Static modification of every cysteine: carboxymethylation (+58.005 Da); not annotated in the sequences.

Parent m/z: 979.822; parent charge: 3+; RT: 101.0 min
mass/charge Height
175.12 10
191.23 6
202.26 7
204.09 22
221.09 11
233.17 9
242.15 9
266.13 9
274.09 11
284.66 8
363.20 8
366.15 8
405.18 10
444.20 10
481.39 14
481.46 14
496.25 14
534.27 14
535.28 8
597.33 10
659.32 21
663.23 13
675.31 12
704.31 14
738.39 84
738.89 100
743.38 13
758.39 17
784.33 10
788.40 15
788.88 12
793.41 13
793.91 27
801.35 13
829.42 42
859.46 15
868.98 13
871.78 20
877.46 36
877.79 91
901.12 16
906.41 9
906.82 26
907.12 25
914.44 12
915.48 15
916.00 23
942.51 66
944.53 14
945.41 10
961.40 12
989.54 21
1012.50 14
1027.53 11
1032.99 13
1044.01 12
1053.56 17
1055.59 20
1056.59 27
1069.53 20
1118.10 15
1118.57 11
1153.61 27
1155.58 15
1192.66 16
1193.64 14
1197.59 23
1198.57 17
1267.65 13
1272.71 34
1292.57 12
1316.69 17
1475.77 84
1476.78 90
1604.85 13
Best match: YGSPGGNAQEFILQPGEHIIAVYGTYR, 50%; else YGSPGGNAQEFILQPGEHILAVYGTYR, 50%
Precursor neutral mass: 2936.444 Da
Identified fragments (first sequence): y1 = 175.12 | b2 = 221.09 | b4 = 405.18 | b5-H2O = 444.20 | y4 = 496.25 | y5 = 659.32 | b8 = 704.31 | y13²⁺ = 738.39 | y13²⁺ iso1 = 738.89 | y6 = 758.39 | y14-H2O²⁺ = 793.41 | y14-NH3²⁺ = 793.91 | y7 = 829.42 | y24³⁺ = 877.46 | y24³⁺ iso1 = 877.79 | y8 = 942.51 | b10 = 961.40 | y18²⁺ = 1053.56 | y9 = 1055.59 | y9 iso1 = 1056.59 | y10 = 1192.66 | y13 = 1475.77 | y13 iso1 = 1476.78

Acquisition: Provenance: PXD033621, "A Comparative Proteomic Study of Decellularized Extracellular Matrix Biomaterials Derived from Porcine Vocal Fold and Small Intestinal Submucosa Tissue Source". In terms of species, the sample is from Sus scrofa. Recorded for this sample: material: vocal fold; treatment: decellularized. Enzymatic digestion was performed using trypsin. Acquired on Orbitrap Fusion.